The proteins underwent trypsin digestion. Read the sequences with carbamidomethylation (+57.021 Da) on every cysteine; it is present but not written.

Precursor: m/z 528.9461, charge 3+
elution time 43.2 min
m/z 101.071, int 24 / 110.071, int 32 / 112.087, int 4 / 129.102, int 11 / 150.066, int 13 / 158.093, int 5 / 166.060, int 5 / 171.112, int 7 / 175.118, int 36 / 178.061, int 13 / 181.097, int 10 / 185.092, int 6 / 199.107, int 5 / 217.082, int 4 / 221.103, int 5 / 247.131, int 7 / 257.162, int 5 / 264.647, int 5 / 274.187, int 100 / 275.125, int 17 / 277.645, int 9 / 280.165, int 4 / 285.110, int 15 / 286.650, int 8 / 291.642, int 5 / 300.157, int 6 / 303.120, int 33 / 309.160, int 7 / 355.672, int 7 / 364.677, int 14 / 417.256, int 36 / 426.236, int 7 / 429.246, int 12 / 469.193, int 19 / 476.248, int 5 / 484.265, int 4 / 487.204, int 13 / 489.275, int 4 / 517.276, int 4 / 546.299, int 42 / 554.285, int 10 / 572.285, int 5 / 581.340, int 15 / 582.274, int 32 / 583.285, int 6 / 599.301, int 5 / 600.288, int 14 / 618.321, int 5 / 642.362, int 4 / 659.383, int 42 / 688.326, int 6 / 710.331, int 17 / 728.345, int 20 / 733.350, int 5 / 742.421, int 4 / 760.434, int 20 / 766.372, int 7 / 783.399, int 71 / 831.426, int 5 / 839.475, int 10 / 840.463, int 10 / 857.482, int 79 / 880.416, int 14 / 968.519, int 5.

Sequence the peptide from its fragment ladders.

The precursor's neutral mass is 1583.816 Da, given m/z 528.9461 and charge 3+.

Take water plus a proton (19.018) as the start and read the y series from the C-terminus:
y1 175.118: +156.100 = R
y ion 417.256: +242.138 = a gap that may be E + L/I, or K + N (this step gives no order)
y ion 546.299: +129.043 = E
y ion 659.383: +113.084 = L/I
y ion 760.434: +101.051 = T
y ion 857.482: +97.048 = P
Taking the last y ion from MH+ leaves 727.34 = a gap (residues unknown)

The b series is read from the N-terminus and starts from a proton (1.007):
b1 166.060: +165.053 = H with the terminal +27.99
b2 303.120: +137.060 = H
b4 487.204: +184.084 = a gap that may be P + S (this step gives no order)
b5 600.288: +113.084 = L/I
b6 728.345: +128.057 = Q

Combined: [Formyl]-HH<gap 184.084>LQPTLE<gap 242.138>R. These steps give only the mass of each gap. L = Leu or Ile.

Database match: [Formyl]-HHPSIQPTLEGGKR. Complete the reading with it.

PS accounts for the 184.084 gap (calc. 184.085).
GGK accounts for the 242.138 gap (calc. 242.138).
Total: 1583.817 Da calculated, 1583.816 Da from the precursor.

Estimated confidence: probable, 85%
Assignments:
m/z 857.482: y8
m/z 659.383: y6
m/z 546.299: y5
m/z 417.256: y4
m/z 175.118: y1
m/z 303.120: b2
m/z 110.071: imm(H)
m/z 582.274: b5-H2O
m/z 101.071: imm(Q)
m/z 760.434: y7
m/z 728.345: b6
m/z 469.193: b4-H2O
m/z 710.331: b6-H2O
m/z 275.125: a2
m/z 285.110: b2-H2O
m/z 600.288: b5
m/z 364.677: b6²⁺
m/z 487.204: b4
m/z 429.246: y8²⁺
m/z 839.475: y8-H2O
m/z 840.463: y8-NH3
m/z 181.097: int(PT-H2O)
m/z 171.112: int(PT-CO)
m/z 355.672: b6-H2O²⁺
m/z 426.236: int(PSIQ)
m/z 185.092: int(PS)
m/z 300.157: int(LEG)
m/z 968.519: y9-NH3
m/z 264.647: y5-H2O²⁺
m/z 291.642: b5-H2O²⁺
m/z 199.107: int(PT)
m/z 158.093: y1-NH3
m/z 166.060: b1
m/z 484.265: y9-H2O²⁺
m/z 642.362: y6-NH3
m/z 742.421: y7-H2O
m/z 112.087: imm(R-NH3)